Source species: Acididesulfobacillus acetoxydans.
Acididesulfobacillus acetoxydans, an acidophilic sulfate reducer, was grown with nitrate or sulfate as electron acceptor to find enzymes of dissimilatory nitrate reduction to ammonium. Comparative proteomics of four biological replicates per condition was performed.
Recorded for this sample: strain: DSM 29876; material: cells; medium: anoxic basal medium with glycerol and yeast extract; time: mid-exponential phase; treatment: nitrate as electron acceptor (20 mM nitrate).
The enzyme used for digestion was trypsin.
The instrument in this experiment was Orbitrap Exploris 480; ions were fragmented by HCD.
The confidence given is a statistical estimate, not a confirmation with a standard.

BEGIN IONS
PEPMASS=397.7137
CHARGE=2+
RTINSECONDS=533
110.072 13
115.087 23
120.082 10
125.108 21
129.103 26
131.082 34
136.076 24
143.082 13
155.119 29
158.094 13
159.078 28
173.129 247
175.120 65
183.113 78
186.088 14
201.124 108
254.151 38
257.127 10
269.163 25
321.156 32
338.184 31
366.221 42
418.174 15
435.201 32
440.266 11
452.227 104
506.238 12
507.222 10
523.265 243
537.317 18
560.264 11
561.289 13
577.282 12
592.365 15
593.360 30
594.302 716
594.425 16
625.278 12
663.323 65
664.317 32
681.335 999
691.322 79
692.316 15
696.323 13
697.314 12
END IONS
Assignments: [(175.120, "y1+"), (338.184, "y2+"), (452.227, "y3+"), (523.265, "y4+"), (594.302, "y5+"), (681.335, "y6+"), (201.124, "b2+"), (158.094, "y1-NH3+"), (321.156, "y2-NH3+"), (435.201, "y3-NH3+"), (506.238, "y4-NH3+"), (663.323, "y6-H2O+"), (183.113, "b2-H2O+"), (254.151, "b3-H2O+"), (173.129, "a2+"), (115.087, "AA-CO internal"), (131.082, "SA-CO internal"), (143.082, "AA internal"), (159.078, "SA internal"), (186.088, "AN internal"), (257.127, "AAN internal"), (136.076, "imm(Y)")]
Peptide: LSAANYR
Assignment confidence: 99%
Formula: C34H55N11O11 | Precursor mass error: +5.8 ppm | Cleavages seen: 6 of 6 | Source protein: Dinucleotide-utilizing enzyme possibly involved in molybdopterin or thiamin biosynthesis (DEACI_2556, A0A8S0XC64) | Species: Acididesulfobacillus acetoxydans | Order not shown by the fragments: none